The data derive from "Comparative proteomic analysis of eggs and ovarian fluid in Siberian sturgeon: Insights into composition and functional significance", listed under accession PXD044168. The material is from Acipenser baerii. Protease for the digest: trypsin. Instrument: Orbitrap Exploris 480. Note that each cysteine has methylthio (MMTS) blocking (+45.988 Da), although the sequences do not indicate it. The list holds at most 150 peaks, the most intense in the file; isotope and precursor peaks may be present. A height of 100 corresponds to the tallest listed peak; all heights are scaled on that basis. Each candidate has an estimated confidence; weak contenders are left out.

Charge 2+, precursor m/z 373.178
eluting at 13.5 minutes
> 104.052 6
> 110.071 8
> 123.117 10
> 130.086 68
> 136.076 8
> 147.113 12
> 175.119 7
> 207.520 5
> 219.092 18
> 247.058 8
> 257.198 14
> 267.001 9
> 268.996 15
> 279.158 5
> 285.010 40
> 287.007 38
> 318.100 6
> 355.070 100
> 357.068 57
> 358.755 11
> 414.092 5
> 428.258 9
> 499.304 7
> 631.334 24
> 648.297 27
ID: PCAPVGR, 0.65
Precursor neutral mass: 744.341 Da
Peaks accounted for: 175.12: y1; 247.06: b2; 318.10: b3; 428.26: y4; 499.30: y5; 648.30: y6